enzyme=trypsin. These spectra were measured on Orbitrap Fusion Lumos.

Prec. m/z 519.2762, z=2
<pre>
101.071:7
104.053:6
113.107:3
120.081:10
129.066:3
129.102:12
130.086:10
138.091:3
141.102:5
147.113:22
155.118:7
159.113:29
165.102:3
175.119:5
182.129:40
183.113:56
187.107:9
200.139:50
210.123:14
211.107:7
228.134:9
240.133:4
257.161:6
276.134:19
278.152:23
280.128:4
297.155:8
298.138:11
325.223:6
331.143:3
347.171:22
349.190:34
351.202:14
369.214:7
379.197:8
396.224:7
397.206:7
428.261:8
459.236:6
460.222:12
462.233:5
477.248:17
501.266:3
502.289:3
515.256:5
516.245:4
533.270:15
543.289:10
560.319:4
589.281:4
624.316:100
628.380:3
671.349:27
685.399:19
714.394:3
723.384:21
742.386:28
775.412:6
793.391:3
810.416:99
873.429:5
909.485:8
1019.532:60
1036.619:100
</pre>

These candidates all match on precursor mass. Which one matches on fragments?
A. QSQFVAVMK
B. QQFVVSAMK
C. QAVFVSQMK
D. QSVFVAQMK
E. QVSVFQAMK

E, namely QVSVFQAMK. The counts of b and y ions that match are 3 for A, 4 for B, 3 for C, 6 for D and 9 for E.

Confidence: confident, 99%
Assignments: y5 (624.316); y7 (810.416); a2 (200.139); y3 (349.190); int. VS-CO (159.113); b7-H2O (742.386); b6-H2O (671.349); y2 (278.152); y1 (147.113); int. FQA (347.171); y6 (723.384); int. FQ (276.134); y4 (477.248); b2-H2O (210.123); y4-NH3 (460.222); y1-H2O (129.102); b3-NH3 (298.138); y1-NH3 (130.086); b5-H2O (543.289); imm(F) (120.081); b2 (228.134); int. VS (187.107); b3-H2O (297.155); y8 (909.485); b4-NH3 (397.206); b2-NH3 (211.107); a1 (101.071); b4-H2O (396.224); y4-H2O (459.236); imm(M) (104.053); int. SVFQ (462.233); b8-H2O (873.429); y7-NH3 (793.391); int. QAM (331.143)